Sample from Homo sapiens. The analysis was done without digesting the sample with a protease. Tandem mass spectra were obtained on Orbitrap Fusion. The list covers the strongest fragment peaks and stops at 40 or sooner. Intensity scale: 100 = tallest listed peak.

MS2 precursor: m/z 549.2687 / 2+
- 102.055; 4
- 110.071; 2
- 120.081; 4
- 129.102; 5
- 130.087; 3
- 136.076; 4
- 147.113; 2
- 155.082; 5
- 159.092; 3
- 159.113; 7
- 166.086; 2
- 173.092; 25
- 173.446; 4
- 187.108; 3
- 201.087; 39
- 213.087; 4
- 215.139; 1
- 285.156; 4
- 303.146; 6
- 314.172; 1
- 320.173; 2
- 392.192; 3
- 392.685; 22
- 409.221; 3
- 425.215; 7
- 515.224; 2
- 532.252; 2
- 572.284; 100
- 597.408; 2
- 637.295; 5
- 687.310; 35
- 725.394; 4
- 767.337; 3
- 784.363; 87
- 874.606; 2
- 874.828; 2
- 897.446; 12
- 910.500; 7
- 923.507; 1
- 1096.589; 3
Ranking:
1) AELPDYRSF [0.99]
Mods: none; Elemental formula: C50H72N12O16; Monoisotopic mass: 1096.5189 Da; Error: +3.6 ppm; Cleavages seen: 6 of 8; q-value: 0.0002; From protein: Myozenin-2 (MYOZ2, Q9NPC6)
Marked peaks: 102.055 imm(E) | 120.081 imm(F) | 136.076 imm(Y) | 166.086 y_1 | 173.092 a_2 | 201.087 b_2 | 213.087 internal PD | 314.172 b_3 | 320.173 internal YR | 392.192 y_3-NH3 | 392.685 y_6^2 | 409.221 y_3 | 532.252 internal PDYR | 572.284 y_4 | 687.310 y_5 | 767.337 y_6-NH3 | 784.363 y_6 | 897.446 y_7